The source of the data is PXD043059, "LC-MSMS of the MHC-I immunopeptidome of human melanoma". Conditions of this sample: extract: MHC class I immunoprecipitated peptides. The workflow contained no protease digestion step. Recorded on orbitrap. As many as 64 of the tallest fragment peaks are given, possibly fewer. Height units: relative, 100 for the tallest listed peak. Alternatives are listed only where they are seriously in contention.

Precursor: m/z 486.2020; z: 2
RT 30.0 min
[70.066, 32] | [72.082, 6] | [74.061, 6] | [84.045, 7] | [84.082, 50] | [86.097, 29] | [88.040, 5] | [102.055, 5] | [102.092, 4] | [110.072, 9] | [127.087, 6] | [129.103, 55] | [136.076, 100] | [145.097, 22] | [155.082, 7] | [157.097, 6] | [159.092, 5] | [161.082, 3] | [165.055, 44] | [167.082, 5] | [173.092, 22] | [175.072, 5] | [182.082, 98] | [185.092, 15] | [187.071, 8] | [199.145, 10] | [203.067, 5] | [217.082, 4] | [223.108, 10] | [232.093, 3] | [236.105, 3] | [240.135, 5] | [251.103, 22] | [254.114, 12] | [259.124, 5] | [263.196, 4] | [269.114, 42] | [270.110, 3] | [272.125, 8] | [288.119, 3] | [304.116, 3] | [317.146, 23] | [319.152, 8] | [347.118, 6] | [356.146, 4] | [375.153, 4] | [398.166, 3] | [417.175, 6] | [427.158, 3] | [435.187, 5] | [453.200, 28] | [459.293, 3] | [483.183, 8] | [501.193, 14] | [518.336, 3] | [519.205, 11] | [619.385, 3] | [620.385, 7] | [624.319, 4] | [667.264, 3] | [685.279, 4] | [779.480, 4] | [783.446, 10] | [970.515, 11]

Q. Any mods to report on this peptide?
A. No reportable modification.

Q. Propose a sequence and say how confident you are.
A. ATDSGSPSSY
Estimated probability: 99%

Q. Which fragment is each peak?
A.
  70.07 imm(P)
  74.06 imm(T)
  88.04 imm(D)
  136.08 imm(Y)
  145.10 a2
  155.08 b2-H2O
  157.10 int(SP-CO)
  167.08 int(SP-H2O)
  173.09 b2
  175.07 int(SS)
  182.08 y1
  185.09 int(SP)
  203.07 int(DS)
  217.08 int(TD)
  232.09 int(SGS)
  251.10 y2-H2O
  254.11 int(SPS-H2O)
  269.11 y2
  270.11 b3-H2O
  272.13 int(SPS)
  288.12 b3
  304.12 int(TDS)
  347.12 int(DSGS)
  356.15 y3
  375.15 b4
  435.19 y4-H2O
  453.20 y4
  501.19 b6-H2O
  519.21 b6
  685.28 b8-H2O

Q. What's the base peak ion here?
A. The signal at m/z 136.076 corresponds to imm(Y), namely the immonium ion of tyrosine.

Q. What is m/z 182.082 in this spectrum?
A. The annotation at m/z 182.082 is y1, which stands for the last residue (Y), charge 1+.